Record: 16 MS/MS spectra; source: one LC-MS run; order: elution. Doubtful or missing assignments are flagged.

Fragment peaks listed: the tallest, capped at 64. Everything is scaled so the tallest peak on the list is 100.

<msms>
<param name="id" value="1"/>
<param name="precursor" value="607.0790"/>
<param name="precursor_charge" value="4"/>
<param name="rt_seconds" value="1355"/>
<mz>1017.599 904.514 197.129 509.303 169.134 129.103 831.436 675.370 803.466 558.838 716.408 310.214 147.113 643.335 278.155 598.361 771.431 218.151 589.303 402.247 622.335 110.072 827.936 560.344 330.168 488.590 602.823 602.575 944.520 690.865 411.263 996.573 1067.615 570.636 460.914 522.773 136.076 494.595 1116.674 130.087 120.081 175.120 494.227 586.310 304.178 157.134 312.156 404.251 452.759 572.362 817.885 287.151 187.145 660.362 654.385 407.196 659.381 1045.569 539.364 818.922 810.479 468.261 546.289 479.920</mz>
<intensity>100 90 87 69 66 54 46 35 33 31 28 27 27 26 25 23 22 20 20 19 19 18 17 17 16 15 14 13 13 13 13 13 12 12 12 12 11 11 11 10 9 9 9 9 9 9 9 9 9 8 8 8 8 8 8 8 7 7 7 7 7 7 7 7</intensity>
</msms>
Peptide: FRPAGGGKPEFVHTLN[Deamidated]GSGLAVGR (prob. 99%)
Formula: C108H169N33O31 | Precursor error: +8.5 ppm
Peak labels:
110.072 → imm. H
120.081 → imm. F
175.120 → y1
287.151 → b2-NH3
304.178 → b2
312.156 → int(TLN[Deamidated]-H2O)
330.168 → int(TLN[Deamidated])
402.247 → y4
460.914 → b13+++
468.261 → int(PAGGGK)
494.595 → b14+++
570.636 → b16+++
586.310 → b6
602.575 → precursor-H2O++++
602.823 → precursor-NH3++++
622.335 → b12++
643.335 → b7
659.381 → y7
690.865 → b13++
716.408 → y8
771.431 → b8
818.922 → y16-H2O++
827.936 → y16++
831.436 → y9
944.520 → y10
1045.569 → y11

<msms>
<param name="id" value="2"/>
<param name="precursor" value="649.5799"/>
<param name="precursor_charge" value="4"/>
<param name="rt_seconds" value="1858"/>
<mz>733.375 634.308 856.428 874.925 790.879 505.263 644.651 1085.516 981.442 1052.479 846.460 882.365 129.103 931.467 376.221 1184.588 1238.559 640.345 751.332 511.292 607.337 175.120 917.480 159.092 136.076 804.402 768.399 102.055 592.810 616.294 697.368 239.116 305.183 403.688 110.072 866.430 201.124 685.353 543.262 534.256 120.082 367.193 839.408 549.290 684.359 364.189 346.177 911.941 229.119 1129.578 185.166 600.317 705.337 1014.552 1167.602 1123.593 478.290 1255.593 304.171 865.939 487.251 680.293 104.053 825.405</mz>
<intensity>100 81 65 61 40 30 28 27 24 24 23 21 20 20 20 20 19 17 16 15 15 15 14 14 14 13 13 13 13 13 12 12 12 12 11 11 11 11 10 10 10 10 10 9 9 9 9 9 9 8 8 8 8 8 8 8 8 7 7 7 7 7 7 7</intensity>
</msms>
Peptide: AGWNHNAMVAWKVDPAIVEEAGTK selected as M+1 (prob. 99%)
Formula: C116H176N32O34S
Peak labels:
102.055 → imm. E
104.053 → imm. M
110.072 → imm. H
129.103 → y1-H2O
159.092 → imm. W
201.124 → int(VE-CO)
229.119 → int(VE)
305.183 → y3
367.193 → y7++
376.221 → y4
487.251 → y5-H2O
505.263 → y5
616.294 → y6-H2O
634.308 → y6
680.293 → b6
733.375 → y7
751.332 → b7
790.879 → b14++
839.408 → b15++
846.460 → y8
874.925 → b16++
882.365 → b8
931.467 → b17++
981.442 → b9
1014.552 → y10
1052.479 → b10
1129.578 → y11
1238.559 → b11

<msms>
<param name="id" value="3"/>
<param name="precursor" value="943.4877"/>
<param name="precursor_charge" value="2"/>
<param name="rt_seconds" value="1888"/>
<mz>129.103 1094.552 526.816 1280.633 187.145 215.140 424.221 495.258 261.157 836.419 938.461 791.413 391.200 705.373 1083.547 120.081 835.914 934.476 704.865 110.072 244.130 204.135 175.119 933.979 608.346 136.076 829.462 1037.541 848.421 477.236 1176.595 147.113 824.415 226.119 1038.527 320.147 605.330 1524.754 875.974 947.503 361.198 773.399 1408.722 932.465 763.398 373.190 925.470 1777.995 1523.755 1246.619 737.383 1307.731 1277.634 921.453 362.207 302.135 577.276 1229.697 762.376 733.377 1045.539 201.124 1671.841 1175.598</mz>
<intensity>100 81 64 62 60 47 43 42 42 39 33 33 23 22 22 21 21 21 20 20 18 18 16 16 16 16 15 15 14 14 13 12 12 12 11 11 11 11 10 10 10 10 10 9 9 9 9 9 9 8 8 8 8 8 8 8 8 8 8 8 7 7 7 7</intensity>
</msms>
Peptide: TIFDKWGVNSEIAYGGK selected as M+1 (prob. 99%)
Formula: C87H129N21O26
Peak labels:
120.081 → imm. F
129.103 → y1-H2O
136.076 → imm. Y
147.113 → y1
187.145 → a2
204.135 → y2
215.140 → b2
244.130 → y3-NH3
261.157 → y3
362.207 → b3
391.200 → int(FDK)
424.221 → y4
477.236 → b4
495.258 → y5
577.276 → int(FDKW)
605.330 → b5
608.346 → y6
704.865 → y13++
737.383 → y7
762.376 → y14++
773.399 → b6-H2O
791.413 → b6
824.415 → y8
835.914 → y15++
836.419 → y15++ 13C
933.979 → precursor-H2O++
934.476 → precursor-NH3++
938.461 → y9
947.503 → b8
1037.541 → y10
1094.552 → y11
1277.634 → b11
1280.633 → y12
1408.722 → y13
1523.755 → y14
1524.754 → y14 13C

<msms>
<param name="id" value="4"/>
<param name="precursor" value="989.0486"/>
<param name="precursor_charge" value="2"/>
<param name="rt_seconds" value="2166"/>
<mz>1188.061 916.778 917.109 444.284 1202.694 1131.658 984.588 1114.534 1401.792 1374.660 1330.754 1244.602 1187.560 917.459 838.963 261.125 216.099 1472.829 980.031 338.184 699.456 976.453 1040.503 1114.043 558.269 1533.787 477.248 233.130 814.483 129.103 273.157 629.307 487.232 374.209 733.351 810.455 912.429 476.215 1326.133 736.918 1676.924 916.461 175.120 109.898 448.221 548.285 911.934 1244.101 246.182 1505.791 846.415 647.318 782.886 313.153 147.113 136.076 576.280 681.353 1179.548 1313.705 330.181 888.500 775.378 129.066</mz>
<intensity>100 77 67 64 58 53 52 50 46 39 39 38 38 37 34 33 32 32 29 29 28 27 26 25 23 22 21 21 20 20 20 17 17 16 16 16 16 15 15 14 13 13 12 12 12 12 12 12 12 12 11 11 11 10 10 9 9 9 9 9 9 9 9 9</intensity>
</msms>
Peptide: GSGVGFAAQAFGIDRVPTVK (prob. 90%)
Formula: C89H141N25O26 | Precursor error: +17.5 ppm
Peak labels:
129.103 → y1-H2O
147.113 → y1
246.182 → y2
444.284 → y4
487.232 → b6-H2O
548.285 → a7
558.269 → b7-H2O
576.280 → b7
629.307 → b8-H2O
647.318 → b8
699.456 → y6
736.918 → y14++
775.378 → b9
810.455 → y15++
814.483 → y7
838.963 → y16++
846.415 → b10
888.500 → y17++
976.453 → b11-NH3
980.031 → precursor-H2O++
984.588 → y9
1131.658 → y10
1202.694 → y11
1330.754 → y12
1401.792 → y13
1472.829 → y14
1505.791 → a16
1533.787 → b16
1676.924 → y16

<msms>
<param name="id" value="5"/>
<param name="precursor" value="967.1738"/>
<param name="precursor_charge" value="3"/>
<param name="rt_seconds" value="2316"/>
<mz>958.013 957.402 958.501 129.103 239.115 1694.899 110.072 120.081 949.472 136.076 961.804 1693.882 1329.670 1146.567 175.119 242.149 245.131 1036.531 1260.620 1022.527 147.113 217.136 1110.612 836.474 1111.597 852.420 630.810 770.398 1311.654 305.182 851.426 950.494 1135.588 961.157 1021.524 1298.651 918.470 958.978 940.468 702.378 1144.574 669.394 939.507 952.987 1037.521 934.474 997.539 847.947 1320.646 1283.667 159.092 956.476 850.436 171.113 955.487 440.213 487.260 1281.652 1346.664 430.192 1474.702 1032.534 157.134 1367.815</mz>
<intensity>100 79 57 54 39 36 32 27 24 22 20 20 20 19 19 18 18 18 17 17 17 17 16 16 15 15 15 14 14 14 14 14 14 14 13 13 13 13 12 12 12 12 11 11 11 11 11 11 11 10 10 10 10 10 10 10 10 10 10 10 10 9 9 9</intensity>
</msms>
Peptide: LQDEIERILSNIDVNNNEELNKASK selected as M+1 (prob. 85%)
Formula: C121H204N36O46
Peak labels:
129.103 → y1-H2O
147.113 → y1
242.149 → b2
305.182 → y3
630.810 → y11++
770.398 → b13++
851.426 → y15++
961.157 → precursor-NH3+++
997.539 → b8
1032.534 → y9
1110.612 → b9
1146.567 → y10
1260.620 → y11
1320.646 → y23-NH3++
1474.702 → y13

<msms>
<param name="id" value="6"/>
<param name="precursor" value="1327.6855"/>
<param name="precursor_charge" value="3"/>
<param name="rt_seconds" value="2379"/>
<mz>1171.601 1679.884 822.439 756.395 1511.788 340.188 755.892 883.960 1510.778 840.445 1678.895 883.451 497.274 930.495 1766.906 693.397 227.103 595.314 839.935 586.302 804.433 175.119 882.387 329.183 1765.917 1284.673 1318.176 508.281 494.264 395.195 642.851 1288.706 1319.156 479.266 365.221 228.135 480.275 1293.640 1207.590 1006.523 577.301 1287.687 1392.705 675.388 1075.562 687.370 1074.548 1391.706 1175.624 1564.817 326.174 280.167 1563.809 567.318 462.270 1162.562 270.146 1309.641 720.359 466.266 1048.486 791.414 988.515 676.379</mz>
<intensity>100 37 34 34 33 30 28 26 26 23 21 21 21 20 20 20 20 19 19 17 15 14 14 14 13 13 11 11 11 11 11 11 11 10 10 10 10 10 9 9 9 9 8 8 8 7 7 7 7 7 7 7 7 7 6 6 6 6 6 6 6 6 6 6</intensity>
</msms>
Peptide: VQTPAPVEPSPALGEDDPSLLVSPAPELPGSPIEESTVR selected as M+3 (prob. 90%)
Formula: C175H281N43O62
Peak labels:
175.119 → y1
227.103 → int(EP)
228.135 → b2
270.146 → int(TPA)
326.174 → int(PVE)
329.183 → b3
340.188 → int(PEL)
365.221 → int(PAPV)
395.195 → int(PAPE)
462.270 → y4
466.266 → int(PSPAL)
479.266 → b5-H2O
494.264 → int(PAPVE)
497.274 → b5
508.281 → int(PAPEL)
577.301 → b6-NH3
586.302 → y11++
642.851 → y12++
675.388 → b7-H2O
676.379 → b7-NH3
693.397 → b7
720.359 → y6
755.892 → y14++
756.395 → y14++ 13C
791.414 → y15++
804.433 → b8-H2O
822.439 → b8
839.935 → y16++
883.451 → y17++
883.960 → y17++ 13C
930.495 → y8
988.515 → b10-H2O
1006.523 → b10
1074.548 → y10
1171.601 → y11
1284.673 → y12
1287.687 → b13
1510.778 → y14
1511.788 → y14 13C
1563.809 → y15-H2O
1564.817 → y15-H2O 13C
1678.895 → y16
1679.884 → y16 13C
1765.917 → y17
1766.906 → y17 13C

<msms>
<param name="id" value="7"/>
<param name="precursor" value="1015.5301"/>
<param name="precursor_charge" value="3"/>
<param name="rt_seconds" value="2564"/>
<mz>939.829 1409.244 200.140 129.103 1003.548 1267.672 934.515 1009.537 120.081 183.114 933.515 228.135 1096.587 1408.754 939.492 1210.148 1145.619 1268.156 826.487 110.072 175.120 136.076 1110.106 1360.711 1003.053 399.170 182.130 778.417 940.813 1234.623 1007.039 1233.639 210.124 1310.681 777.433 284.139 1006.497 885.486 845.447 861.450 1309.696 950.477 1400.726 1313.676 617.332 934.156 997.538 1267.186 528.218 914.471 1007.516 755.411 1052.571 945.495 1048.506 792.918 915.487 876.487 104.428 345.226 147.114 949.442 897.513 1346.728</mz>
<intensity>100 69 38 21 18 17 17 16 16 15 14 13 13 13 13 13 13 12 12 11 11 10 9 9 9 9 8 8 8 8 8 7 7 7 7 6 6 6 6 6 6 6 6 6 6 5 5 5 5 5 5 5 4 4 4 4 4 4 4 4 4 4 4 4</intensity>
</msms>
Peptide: QVPWDEAN[Deamidated]VHVLTHALHYGVGVFEGIR (prob. 90%)
Formula: C140H206N38O39 | Precursor error: +12.5 ppm
Peak labels:
110.072 → imm. H
120.081 → imm. F
136.076 → imm. Y
175.120 → y1
200.140 → a2
210.124 → b2-H2O
228.135 → b2
345.226 → y3
399.170 → int(PWD)
617.332 → y11++
777.433 → y7
876.487 → y8
915.487 → y9-H2O
933.515 → y9
934.515 → y17++
1003.053 → y18++
1003.548 → y18++ 13C
1009.537 → precursor-H2O+++
1052.571 → y19++
1096.587 → y10
1110.106 → y20++
1145.619 → y21++
1210.148 → y22++
1233.639 → y11
1267.672 → y23++
1346.728 → y12
1360.711 → y24++
1400.726 → y13-NH3
1409.244 → y25++

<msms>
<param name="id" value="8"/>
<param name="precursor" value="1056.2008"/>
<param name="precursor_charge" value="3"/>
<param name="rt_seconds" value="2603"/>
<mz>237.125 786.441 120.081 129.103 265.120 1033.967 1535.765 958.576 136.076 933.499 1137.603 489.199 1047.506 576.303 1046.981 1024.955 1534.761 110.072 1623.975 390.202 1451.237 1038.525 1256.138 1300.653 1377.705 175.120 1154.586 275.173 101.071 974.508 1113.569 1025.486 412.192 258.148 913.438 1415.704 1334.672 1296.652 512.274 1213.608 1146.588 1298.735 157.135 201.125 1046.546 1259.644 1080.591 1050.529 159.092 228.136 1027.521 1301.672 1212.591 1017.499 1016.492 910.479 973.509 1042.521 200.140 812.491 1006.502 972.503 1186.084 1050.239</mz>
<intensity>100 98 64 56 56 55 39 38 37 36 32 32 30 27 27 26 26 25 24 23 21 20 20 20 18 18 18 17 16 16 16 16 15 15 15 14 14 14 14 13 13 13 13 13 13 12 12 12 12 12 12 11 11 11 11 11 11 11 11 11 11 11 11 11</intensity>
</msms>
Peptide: TYFSGVSTLGVHSLATEDYGFFPLSVDQK selected as M+1 (prob. 90%)
Formula: C146H213N33O46
Peak labels:
101.071 → imm. Q
110.072 → imm. H
120.081 → imm. F
129.103 → y1-H2O
136.076 → imm. Y
201.125 → int(SL)
237.125 → a2
258.148 → y2-NH3
265.120 → b2
275.173 → y2
390.202 → y3
412.192 → b3
512.274 → int(PLSVD)
576.303 → y5
786.441 → y7
933.499 → y8
1027.521 → y18++
1080.591 → y9
1137.603 → y10
1212.591 → y22++
1256.138 → y23++
1296.652 → y24-H2O++
1300.653 → y11
1377.705 → y26++
1415.704 → y12
1451.237 → y27++

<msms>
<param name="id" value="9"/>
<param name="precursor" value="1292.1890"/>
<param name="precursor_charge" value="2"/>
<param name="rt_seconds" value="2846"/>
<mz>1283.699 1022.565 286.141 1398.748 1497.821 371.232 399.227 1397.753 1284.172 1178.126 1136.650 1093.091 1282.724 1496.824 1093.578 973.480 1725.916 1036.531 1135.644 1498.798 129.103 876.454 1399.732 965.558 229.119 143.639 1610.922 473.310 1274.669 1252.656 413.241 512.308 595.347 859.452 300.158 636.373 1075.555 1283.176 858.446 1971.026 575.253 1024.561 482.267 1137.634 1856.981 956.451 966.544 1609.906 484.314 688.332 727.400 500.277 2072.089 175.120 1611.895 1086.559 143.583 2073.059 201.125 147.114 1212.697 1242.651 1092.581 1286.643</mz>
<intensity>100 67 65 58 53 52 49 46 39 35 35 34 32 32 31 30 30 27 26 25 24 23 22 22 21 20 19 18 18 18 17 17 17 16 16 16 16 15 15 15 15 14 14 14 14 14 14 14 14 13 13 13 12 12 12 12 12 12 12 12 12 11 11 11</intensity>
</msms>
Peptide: VEGILTNMDIVDFLGGGSKYNLVK selected as M+1 (prob. 99%)
Formula: C116H188N28O36S
Peak labels:
129.103 → y1-H2O
147.114 → y1
201.125 → a2
229.119 → b2
286.141 → b3
300.158 → int(EGI)
371.232 → a4
399.227 → b4
413.241 → int(EGIL)
473.310 → y4
484.314 → a5
512.308 → b5
595.347 → b6-H2O
636.373 → y5
727.400 → b7
858.446 → b8
859.452 → b8 13C
956.451 → b9-NH3
965.558 → y9
973.480 → b9
1022.565 → y10
1086.559 → b10
1092.581 → y20++
1093.091 → y20++ 13C
1135.644 → y11
1136.650 → y11 13C
1282.724 → y12
1283.176 → precursor-NH3++
1397.753 → y13
1398.748 → y13 13C
1496.824 → y14
1497.821 → y14 13C
1609.906 → y15
1610.922 → y15 13C

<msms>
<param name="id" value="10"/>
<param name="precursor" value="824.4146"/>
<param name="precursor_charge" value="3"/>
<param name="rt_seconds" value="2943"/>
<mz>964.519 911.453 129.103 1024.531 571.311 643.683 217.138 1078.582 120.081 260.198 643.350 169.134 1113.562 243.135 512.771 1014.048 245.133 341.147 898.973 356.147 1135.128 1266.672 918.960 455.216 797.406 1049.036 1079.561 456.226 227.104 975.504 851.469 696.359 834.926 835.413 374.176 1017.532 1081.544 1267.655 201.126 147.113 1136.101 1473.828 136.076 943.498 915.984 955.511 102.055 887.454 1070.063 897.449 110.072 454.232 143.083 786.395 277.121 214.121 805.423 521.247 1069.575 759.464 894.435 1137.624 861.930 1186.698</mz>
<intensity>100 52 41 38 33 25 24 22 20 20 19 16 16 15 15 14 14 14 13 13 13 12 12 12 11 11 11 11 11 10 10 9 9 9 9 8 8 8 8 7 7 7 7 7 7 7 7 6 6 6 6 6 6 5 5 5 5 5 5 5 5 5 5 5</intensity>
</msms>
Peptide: LMEFIEQEEKM[Oxidation]LKDMVAEIK selected as M+1 (prob. 85%); else LMEFIEQEEKMLKDM[Oxidation]VAEIK selected as M+1 (prob. 5%)
Formula: C108H180N24O35S3
Peak labels for the first candidate:
102.055 → imm. E
120.081 → imm. F
129.103 → y1-H2O
147.113 → y1
217.138 → a2
245.133 → b2
260.198 → y2
374.176 → b3
521.247 → b4
786.395 → y19+++
805.423 → y7
918.960 → y15++
975.504 → y16++
1049.036 → y17++
1113.562 → y18++

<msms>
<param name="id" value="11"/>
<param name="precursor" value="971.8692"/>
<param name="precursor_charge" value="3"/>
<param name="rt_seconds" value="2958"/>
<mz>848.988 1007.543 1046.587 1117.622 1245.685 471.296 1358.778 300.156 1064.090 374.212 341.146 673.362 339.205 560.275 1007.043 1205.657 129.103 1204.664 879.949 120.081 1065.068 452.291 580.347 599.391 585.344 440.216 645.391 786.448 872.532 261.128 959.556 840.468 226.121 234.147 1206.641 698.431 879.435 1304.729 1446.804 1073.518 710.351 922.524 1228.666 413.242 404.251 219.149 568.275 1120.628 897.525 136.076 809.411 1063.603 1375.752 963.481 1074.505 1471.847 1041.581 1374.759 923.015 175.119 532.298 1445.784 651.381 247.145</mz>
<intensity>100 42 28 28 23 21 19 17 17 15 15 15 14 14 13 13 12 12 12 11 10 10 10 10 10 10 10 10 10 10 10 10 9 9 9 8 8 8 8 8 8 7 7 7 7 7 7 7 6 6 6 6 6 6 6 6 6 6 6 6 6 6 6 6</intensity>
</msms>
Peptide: ADLIM[Oxidation]ILLPDQ[Deamidated]VQAAVYEAEIKPNLK selected as M+1 (prob. 45%); else ADLIM[Oxidation]ILLPDQVQ[Deamidated]AAVYEAEIKPNLK selected as M+1 (prob. 40%)
Peak labels for the first candidate:
129.103 → y1-H2O
136.076 → imm. Y
300.156 → b3
374.212 → int(LIM[Oxidation])
413.242 → b4
471.296 → y4
560.275 → b5
599.391 → y5
673.362 → b6
786.448 → b7
1007.543 → y18++
1041.581 → y9
1064.090 → y19++
1120.628 → y20++
1204.664 → y10
1205.657 → y10 13C
1374.759 → y12
1375.752 → y12 13C
1445.784 → y13

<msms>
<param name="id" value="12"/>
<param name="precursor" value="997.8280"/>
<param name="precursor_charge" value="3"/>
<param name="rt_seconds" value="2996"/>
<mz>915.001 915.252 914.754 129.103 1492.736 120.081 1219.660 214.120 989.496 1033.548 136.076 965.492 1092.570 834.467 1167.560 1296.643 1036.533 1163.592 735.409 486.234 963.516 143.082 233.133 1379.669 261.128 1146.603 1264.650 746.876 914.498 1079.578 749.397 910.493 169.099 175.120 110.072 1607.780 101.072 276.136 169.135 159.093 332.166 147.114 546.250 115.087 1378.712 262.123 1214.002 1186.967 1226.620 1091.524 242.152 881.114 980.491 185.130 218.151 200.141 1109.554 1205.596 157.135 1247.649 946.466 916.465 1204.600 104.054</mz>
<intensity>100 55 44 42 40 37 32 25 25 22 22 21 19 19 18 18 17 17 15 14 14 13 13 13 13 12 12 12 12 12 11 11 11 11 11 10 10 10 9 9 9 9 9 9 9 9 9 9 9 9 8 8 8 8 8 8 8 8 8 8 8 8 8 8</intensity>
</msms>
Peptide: M[Oxidation]LAEKMGQGELFNFNTAEEVFQEIAK selected as M+1 (prob. 70%); else M[Oxidation]LAEKMGQGELFNFN[Deamidated]TAEEVFQEIAK (prob. 15%)
Peak labels for the first candidate:
101.072 → imm. Q
104.054 → imm. M
120.081 → imm. F
129.103 → y1-H2O
147.114 → y1
200.141 → y2-H2O
218.151 → y2
233.133 → a2
261.128 → b2
332.166 → b3
546.250 → b10++
735.409 → y6
963.516 → y8
1092.570 → y9
1163.592 → y10
1264.650 → y11

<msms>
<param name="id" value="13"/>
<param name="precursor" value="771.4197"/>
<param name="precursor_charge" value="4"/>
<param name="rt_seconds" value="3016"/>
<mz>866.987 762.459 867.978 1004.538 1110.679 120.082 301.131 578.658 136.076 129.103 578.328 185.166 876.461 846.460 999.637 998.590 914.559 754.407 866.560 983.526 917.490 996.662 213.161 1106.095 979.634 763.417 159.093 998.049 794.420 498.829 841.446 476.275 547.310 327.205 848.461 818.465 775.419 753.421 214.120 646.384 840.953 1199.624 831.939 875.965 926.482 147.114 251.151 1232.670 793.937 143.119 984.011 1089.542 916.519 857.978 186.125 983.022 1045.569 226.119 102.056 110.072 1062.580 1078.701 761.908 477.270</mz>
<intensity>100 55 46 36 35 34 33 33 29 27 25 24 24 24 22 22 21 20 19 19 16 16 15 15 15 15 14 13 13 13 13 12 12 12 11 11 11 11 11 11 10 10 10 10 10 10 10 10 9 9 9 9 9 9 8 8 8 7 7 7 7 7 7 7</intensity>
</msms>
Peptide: LHQGTPLADLKEAFASAVGGISAAEVASLEK selected as M+2 (prob. 85%); else LHQ[Deamidated]GTPLADLKEAFASAVGGISAAEVASLEK selected as M+1 (prob. 5%)
Formula: C136H222N36O45
Peak labels for the first candidate:
102.056 → imm. E
110.072 → imm. H
120.082 → imm. F
129.103 → y1-H2O
147.114 → y1
251.151 → b2
476.275 → y4
547.310 → y5
646.384 → y6
775.419 → y7
818.465 → b8
831.939 → b16-NH3++
846.460 → y8
875.965 → b17++
876.461 → b17++ 13C
917.490 → y9
1004.538 → y10

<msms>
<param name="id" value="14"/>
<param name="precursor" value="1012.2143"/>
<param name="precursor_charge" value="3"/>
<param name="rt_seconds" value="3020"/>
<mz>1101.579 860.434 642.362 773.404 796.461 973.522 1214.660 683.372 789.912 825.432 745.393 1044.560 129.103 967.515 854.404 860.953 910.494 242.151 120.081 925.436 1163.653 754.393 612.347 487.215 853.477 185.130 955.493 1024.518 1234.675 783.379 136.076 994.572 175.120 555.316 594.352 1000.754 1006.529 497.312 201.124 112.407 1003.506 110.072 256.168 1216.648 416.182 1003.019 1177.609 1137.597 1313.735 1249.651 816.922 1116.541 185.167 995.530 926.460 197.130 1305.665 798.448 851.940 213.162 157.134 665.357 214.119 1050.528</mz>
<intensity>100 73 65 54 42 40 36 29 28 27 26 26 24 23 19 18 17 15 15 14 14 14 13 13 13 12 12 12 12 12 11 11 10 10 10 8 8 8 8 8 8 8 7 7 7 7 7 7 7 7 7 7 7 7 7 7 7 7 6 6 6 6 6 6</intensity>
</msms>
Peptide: LAALQDAIGGGPVADTGAAAVLGALSMPEVAAR selected as M+1 (prob. 99%)
Formula: C131H221N37O43S
Peak labels:
157.134 → a2
175.120 → y1
185.130 → b2
185.167 → int(VL-CO)
197.130 → int(PV)
201.124 → int(LS)
213.162 → int(VL)
214.119 → int(AAA)
242.151 → int(LQ)
256.168 → b3
497.312 → b5
612.347 → b6
642.362 → y6
683.372 → b7
773.404 → y7
796.461 → b8
853.477 → b9
860.434 → y8
973.522 → y9
1044.560 → y10
1101.579 → y11
1163.653 → b13
1214.660 → y12
1234.675 → b14
1313.735 → y13

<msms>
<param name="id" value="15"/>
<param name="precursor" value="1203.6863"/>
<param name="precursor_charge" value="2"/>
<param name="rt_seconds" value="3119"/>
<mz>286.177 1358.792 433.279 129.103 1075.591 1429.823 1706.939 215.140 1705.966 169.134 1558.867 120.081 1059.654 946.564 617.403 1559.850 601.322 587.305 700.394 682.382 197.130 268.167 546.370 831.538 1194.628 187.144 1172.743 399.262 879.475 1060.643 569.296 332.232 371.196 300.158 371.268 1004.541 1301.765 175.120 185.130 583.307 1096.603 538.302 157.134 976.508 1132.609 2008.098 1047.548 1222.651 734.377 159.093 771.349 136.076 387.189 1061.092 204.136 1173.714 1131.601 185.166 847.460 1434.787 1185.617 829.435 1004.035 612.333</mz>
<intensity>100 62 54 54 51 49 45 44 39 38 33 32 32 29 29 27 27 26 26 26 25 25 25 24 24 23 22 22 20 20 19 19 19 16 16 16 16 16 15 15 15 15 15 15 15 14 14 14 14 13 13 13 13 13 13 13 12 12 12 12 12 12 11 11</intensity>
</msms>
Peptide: TLAISDVFEAGEIIDTLAITKGK selected as M+1 (prob. 90%)
Formula: C108H181N25O36
Peak labels:
120.081 → imm. F
129.103 → y1-H2O
157.134 → int(LA-CO)
185.130 → int(LA)
187.144 → a2
197.130 → b2-H2O
204.136 → y2
215.140 → b2
268.167 → b3-H2O
286.177 → b3
300.158 → int(GEI)
332.232 → y3
371.196 → int(AGEI)
371.268 → a4
387.189 → int(AISD)
399.262 → b4
433.279 → y4
546.370 → y5
583.307 → b6-H2O
601.322 → b6
617.403 → y6
682.382 → b7-H2O
700.394 → b7
831.538 → y8
847.460 → b8
946.564 → y9
976.508 → b9
1004.035 → y19++
1004.541 → y19++ 13C
1047.548 → b10
1059.654 → y10
1172.743 → y11
1301.765 → y12
1358.792 → y13
1429.823 → y14
1558.867 → y15
1705.966 → y16

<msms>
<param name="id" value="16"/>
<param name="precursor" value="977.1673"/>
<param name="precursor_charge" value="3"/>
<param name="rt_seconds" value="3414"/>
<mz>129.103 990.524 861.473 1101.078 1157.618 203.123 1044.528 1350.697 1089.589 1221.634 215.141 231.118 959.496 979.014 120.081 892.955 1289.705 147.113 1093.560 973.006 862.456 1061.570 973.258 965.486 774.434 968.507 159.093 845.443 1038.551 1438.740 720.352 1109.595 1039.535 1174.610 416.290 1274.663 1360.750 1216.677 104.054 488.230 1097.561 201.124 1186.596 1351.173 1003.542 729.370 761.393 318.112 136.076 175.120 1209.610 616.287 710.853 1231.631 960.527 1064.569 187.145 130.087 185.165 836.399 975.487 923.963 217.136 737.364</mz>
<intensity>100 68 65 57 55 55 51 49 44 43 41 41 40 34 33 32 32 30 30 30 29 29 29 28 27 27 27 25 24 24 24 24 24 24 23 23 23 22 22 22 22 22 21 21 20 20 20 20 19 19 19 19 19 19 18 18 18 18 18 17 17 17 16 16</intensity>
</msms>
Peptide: unassigned

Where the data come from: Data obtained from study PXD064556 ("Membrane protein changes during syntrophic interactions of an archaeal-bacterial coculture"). Species listed for the study: Nitratidesulfovibrio vulgaris str. Hildenborough and Methanococcus maripaludis S2. Experimental condition: material: whole cells; medium: CCMA medium, anaerobic, 37 °C; time: stationary phase. Peptides were produced with trypsin as the protease. The mass spectrometer used was Orbitrap Exploris 480, with HCD as the fragmentation method.